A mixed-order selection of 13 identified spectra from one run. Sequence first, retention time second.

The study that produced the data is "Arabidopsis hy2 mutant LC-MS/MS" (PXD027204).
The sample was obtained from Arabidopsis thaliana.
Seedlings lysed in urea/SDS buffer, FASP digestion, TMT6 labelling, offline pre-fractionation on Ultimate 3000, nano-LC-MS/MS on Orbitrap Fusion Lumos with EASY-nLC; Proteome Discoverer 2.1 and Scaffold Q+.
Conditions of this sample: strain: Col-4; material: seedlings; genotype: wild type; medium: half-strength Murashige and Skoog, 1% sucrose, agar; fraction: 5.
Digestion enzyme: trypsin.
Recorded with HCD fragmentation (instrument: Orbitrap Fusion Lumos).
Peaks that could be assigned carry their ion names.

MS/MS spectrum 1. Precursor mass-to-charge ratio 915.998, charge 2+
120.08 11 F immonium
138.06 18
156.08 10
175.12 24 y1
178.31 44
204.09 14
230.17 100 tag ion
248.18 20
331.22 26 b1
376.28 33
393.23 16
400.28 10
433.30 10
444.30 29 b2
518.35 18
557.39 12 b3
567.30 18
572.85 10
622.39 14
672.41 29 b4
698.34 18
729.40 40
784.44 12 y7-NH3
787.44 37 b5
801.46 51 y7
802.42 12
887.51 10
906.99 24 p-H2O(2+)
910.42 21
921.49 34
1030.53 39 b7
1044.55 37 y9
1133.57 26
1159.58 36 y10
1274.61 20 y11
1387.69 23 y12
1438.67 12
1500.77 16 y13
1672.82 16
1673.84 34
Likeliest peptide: (+229.16)-TLIDDENPPVSFVR [0.99]
Recorded at 81.4 min

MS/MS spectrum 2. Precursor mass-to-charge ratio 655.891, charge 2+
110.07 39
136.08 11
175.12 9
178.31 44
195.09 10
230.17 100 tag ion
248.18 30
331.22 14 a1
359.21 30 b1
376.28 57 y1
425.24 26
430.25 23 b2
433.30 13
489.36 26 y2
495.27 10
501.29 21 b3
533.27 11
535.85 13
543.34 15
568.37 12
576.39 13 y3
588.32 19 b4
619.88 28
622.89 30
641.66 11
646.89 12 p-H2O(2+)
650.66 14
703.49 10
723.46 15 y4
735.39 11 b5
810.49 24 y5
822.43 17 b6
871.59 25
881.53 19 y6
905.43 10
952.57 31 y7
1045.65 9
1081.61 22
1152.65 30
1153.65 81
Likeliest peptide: (+229.16)-EAASFSLK(+229.16) [0.99]
Recorded at 56.9 min

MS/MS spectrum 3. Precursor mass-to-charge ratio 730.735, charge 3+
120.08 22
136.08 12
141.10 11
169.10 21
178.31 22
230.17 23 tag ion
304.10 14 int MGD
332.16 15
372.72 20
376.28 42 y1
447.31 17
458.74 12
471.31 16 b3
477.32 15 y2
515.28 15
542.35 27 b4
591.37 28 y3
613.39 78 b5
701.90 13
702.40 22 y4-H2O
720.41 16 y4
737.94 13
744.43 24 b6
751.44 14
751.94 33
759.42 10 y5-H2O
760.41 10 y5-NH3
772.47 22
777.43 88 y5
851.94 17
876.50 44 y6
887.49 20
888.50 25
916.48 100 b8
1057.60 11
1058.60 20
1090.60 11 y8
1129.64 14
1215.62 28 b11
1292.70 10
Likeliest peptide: (+229.16)-AAVAAMGDLADVVGENTK(+229.16) [0.99]
Recorded at 96.9 min

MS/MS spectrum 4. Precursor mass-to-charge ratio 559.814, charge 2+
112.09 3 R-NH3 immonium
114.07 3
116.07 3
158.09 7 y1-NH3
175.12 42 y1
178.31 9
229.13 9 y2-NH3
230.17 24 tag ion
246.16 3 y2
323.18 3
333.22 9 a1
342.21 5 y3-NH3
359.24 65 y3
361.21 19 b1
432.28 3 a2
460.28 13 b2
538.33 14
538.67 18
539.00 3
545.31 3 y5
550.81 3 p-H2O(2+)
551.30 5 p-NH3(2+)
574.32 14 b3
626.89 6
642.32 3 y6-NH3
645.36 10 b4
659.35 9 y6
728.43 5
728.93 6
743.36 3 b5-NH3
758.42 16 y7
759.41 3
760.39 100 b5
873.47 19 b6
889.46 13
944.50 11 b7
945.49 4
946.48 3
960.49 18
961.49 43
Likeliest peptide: (+229.16)-MVNADLAR [0.99]
Recorded at 36.4 min

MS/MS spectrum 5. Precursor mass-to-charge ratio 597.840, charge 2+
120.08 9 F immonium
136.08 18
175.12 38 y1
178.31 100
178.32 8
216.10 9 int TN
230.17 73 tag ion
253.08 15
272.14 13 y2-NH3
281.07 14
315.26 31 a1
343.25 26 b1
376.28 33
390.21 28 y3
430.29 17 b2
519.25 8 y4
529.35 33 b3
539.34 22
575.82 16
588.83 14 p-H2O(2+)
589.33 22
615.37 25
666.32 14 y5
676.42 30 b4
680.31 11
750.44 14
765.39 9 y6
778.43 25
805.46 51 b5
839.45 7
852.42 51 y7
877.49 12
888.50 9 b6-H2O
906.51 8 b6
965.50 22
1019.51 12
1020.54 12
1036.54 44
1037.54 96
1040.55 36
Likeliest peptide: (+229.16)-ISVFETNR [0.99]
Recorded at 57.3 min

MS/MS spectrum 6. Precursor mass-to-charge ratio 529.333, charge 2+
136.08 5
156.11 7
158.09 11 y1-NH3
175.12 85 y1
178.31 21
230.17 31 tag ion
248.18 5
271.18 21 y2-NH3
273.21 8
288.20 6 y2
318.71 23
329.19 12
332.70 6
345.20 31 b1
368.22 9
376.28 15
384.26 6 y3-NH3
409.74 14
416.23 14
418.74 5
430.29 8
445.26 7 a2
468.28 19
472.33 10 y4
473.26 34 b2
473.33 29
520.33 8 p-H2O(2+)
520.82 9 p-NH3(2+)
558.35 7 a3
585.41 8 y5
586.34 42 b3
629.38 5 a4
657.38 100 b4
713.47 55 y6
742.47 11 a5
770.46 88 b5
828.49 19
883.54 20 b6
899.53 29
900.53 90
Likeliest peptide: (+229.16)-DQIAIIR [0.99]
Recorded at 45.4 min

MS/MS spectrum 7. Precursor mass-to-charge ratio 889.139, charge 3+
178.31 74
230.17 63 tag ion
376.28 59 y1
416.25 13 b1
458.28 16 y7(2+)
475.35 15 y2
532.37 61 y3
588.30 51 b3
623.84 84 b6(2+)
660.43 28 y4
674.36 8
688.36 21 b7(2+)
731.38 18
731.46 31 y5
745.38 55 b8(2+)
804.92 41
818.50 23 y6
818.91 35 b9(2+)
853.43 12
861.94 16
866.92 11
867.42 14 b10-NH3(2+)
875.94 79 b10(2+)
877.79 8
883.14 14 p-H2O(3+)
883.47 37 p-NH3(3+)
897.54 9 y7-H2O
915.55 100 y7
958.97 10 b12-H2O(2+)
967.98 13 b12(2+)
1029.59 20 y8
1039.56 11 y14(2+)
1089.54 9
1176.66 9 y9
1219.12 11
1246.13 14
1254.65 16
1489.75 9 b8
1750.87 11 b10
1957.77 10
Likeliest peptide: (+229.16)-WGDK(+229.16)WDENFNPSAQGVK(+229.16) [0.99]
Recorded at 85.0 min

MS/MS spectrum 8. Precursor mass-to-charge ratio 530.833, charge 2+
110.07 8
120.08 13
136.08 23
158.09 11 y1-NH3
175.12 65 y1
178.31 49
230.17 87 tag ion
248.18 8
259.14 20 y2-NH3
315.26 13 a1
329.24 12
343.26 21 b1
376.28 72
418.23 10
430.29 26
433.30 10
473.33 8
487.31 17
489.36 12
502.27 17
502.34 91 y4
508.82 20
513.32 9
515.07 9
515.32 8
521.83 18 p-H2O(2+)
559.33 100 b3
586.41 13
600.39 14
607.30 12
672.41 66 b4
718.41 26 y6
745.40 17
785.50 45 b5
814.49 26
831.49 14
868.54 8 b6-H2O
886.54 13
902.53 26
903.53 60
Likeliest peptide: (+229.16)-LTDLLTR [0.98]
Recorded at 74.4 min

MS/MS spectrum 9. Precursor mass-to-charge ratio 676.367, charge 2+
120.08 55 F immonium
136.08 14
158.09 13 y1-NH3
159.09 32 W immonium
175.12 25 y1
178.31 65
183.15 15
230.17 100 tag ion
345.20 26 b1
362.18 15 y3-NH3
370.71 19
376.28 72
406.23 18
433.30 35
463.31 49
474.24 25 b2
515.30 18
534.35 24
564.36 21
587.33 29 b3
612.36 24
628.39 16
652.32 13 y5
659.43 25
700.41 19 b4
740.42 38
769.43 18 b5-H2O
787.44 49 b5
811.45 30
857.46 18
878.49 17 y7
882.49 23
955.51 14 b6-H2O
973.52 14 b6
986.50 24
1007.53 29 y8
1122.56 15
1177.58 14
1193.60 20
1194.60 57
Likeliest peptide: (+229.16)-DELLSWFGR [0.99]
Recorded at 99.0 min

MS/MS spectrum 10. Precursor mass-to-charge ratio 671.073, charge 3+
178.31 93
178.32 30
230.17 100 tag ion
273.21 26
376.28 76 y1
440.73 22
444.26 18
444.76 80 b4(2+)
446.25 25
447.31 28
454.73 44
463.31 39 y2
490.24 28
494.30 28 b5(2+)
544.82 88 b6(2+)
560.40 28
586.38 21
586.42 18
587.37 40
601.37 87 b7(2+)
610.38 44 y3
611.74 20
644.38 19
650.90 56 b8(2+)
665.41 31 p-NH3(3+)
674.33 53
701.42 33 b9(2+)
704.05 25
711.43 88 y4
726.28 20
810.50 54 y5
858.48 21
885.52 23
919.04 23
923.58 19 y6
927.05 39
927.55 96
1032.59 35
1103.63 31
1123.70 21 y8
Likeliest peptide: (+229.16)-EGK(+229.16)DVTIVTFSK(+229.16) [0.99]
Recorded at 68.2 min

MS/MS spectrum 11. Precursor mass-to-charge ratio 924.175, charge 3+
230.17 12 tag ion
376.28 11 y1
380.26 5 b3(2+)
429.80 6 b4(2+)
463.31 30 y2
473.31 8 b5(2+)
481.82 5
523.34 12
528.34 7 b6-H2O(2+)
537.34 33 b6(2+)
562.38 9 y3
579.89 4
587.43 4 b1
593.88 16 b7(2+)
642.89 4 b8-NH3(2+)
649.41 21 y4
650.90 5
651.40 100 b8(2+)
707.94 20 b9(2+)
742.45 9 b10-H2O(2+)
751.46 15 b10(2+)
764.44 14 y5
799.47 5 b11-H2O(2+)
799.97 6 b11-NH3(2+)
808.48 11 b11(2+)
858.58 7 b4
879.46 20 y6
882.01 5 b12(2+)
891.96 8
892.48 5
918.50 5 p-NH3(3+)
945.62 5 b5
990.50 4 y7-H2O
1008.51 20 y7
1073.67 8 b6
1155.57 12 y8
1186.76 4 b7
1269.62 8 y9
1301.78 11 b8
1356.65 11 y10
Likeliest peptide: (+229.16)-K(+229.16)ATVSQIDLSNFEDDSVSK(+229.16) [0.99]
Recorded at 81.3 min

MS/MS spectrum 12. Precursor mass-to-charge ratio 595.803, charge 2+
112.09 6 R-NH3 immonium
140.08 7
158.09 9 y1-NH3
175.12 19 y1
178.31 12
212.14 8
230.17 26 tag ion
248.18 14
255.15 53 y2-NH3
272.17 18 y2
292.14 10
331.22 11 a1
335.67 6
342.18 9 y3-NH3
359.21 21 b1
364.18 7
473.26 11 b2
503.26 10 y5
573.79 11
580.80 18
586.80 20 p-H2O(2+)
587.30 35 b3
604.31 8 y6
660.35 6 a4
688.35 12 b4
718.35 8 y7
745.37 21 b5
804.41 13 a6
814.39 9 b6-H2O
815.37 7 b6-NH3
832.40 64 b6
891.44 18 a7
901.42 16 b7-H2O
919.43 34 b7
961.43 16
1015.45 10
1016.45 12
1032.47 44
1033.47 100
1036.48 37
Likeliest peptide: (+229.16)-ENNTGSSPR [0.99]
Recorded at 7.8 min

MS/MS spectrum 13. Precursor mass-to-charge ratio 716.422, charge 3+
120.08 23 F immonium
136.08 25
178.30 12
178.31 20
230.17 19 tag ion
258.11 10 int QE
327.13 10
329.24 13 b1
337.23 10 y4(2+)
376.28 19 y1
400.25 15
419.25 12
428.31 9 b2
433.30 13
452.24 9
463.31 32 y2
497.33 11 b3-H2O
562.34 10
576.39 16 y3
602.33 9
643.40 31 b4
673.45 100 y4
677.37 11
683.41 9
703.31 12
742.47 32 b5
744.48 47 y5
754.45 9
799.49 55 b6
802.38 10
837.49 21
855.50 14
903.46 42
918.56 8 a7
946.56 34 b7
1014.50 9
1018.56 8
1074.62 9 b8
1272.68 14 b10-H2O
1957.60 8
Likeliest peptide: (+229.16)-VVSQVGFQESIAPLSK(+229.16) [0.99]
Further peaks fit a co-eluting peptide: (+229.16)-VPAWATYVQPEDEGK(+229.16)/3 at m/z 716.72, with 433.30 [y2] | 562.34 [y3] | 677.37 [y4] | 683.41 [b4] | 754.45 [b5] | 855.50 [b6] | 903.46 [y6] | 1018.56 [b7]
Recorded at 86.8 min